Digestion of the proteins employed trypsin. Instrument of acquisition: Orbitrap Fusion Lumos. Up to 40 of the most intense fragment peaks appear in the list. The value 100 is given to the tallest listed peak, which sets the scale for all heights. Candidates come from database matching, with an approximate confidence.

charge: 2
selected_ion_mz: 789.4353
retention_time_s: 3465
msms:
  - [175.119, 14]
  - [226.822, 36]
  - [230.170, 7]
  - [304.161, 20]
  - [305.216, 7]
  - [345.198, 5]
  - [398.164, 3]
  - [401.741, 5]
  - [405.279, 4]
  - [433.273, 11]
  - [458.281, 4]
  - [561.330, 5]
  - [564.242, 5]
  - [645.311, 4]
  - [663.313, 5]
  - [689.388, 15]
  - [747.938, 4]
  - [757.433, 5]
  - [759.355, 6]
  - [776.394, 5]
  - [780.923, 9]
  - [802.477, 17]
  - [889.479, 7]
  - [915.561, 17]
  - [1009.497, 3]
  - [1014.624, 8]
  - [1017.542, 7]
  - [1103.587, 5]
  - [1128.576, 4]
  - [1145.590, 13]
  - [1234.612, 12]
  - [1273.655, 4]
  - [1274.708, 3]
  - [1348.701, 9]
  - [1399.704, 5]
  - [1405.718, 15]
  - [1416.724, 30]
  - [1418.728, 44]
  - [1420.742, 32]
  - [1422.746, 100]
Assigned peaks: [(175.12, "y1 +R"), (304.16, "y2 +E"), (564.24, "y4 +ME"), (663.31, "y5 +V"), (776.39, "y6 +I"), (889.48, "y7 +L"), (1017.54, "y8 +Q"), (1145.59, "y9 +Q"), (433.27, "b1 +[TMTpro]-Q"), (561.33, "b2 +Q"), (689.39, "b3 +Q"), (802.48, "b4 +L"), (915.56, "b5 +I"), (1014.62, "b6 +V"), (1274.71, "b8 +ME"), (1128.58, "y9-NH3"), (405.28, "a1"), (780.92, "precursor-NH3^2"), (305.22, "cleaved tag")]
Candidates:
  [TMTpro]-QQQLIVMEER (99%)
Calculated monoisotopic mass: 1576.8568 Da | Bonds covered: 8 of 9 | Residues the ladder does not order: M7-E8